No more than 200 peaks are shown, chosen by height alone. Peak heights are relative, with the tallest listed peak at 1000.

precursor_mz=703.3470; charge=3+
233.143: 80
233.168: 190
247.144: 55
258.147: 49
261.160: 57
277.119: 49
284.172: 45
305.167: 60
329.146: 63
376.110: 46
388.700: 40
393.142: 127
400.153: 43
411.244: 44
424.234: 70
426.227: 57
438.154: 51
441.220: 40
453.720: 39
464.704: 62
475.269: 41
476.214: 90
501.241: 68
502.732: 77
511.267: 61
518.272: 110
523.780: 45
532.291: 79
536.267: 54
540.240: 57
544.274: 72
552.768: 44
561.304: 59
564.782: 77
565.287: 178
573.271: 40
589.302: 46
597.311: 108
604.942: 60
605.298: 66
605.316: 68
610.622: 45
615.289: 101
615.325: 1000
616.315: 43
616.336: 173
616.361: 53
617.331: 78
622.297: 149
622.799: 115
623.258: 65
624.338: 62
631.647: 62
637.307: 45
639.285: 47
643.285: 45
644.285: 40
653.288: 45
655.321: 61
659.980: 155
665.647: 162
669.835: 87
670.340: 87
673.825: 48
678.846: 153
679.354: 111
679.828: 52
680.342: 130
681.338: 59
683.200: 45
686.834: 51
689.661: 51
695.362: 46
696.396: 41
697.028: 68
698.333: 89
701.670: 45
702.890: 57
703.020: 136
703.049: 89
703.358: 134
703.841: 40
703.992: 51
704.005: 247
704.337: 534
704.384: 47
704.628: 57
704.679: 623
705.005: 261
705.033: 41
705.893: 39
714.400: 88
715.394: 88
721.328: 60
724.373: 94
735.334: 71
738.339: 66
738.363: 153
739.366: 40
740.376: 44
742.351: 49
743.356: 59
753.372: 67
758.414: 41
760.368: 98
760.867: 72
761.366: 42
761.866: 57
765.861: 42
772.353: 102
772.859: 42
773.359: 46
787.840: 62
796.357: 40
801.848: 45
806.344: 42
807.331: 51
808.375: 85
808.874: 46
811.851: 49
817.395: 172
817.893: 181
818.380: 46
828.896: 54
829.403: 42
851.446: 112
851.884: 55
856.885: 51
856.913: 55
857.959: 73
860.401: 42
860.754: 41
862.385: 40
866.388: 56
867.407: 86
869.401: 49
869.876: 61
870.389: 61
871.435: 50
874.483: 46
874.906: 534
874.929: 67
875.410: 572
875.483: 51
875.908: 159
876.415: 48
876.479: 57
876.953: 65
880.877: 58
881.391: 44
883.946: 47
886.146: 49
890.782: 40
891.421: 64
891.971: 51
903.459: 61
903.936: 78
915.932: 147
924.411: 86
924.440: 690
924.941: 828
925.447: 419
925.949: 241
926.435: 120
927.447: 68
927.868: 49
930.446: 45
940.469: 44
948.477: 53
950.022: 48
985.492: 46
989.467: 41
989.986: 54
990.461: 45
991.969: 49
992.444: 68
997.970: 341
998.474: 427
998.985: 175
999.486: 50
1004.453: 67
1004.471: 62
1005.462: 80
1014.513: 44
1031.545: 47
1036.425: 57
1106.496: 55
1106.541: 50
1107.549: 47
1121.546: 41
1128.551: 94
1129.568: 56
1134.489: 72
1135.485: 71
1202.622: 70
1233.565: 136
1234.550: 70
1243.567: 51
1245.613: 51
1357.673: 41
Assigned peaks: 284.17: y2, 518.27: y4, 615.33: y5, 714.40: y6, 851.45: y7, 426.23: y7^2+, 1014.51: y8, 536.27: y9^2+, 1128.55: y10, 564.78: y10^2+, 1243.57: y11, 622.30: y11^2+, 678.85: y12^2+, 760.37: y13^2+, 817.40: y14^2+, 874.91: y15^2+, 924.44: y16^2+, 997.97: y17^2+, 665.65: y17^3+, 261.16: b2, 589.30: b5, 501.24: y4-17, 669.84: y12-18^2+, 808.38: y14-18^2+, 866.39: y15-17^2+, 915.93: y16-17^2+, 989.47: y17-17^2+, 735.33: b6-17, 738.36: b13-18^2+, 903.94: b16-18^2+, 233.17: a2, 561.30: a5, 247.14: internal-FV, 329.15: internal-VDN, 393.14: internal-DNY, 476.21: internal-FVDN, 622.80: y11^2+ iso1, 670.34: y12-18^2+ iso1, 679.35: y12^2+ iso1, 760.87: y13^2+ iso1, 761.37: y13^2+ iso2, 761.87: y13^2+ iso3, 808.87: y14-18^2+ iso1, 817.89: y14^2+ iso1, 875.41: y15^2+ iso1, 875.91: y15^2+ iso2, 876.42: y15^2+ iso3, 924.94: y16^2+ iso1, 925.45: y16^2+ iso2, 925.95: y16^2+ iso3, 998.47: y17^2+ iso1
Putative peptide: IFVDNYLDGGYHVPYAHK [confident, 99%]
Mods: none
Precursor error: +1.3 ppm
Intensity explained: 46%
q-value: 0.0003
Neutral mass: 2107.019 Da

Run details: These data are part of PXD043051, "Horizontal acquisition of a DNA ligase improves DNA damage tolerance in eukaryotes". The sample was prepared from Adineta vaga. Digestion protease: trypsin. Spectra from timsTOF Pro.